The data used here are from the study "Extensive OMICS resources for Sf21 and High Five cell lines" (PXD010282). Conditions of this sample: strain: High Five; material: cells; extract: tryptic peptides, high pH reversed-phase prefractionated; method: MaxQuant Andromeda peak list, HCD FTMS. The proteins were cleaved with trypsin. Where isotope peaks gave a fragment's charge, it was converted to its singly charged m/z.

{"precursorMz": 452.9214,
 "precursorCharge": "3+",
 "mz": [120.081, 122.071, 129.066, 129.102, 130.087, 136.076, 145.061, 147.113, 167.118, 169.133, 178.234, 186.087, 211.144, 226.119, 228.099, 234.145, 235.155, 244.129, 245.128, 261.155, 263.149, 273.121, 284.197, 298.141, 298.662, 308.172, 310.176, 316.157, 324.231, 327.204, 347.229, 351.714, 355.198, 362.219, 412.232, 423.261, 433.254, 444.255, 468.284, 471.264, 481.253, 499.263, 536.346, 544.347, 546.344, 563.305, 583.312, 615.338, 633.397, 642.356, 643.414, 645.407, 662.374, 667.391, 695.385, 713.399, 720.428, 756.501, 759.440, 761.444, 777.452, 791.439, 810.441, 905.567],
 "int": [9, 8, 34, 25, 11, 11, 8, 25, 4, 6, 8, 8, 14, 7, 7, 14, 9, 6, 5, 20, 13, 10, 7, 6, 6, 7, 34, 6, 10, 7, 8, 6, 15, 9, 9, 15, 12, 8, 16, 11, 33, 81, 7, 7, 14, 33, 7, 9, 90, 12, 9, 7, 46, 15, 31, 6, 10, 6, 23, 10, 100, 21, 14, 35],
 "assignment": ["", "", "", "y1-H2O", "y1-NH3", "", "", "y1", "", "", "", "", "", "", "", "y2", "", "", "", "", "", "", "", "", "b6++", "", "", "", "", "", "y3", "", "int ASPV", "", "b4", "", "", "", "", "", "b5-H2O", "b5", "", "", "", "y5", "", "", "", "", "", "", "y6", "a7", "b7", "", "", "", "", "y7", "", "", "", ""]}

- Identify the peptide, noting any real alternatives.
  RPSASPVVSELSK
Confidence: almost certain, 99%

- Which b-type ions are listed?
  b4, b5, b6 and b7.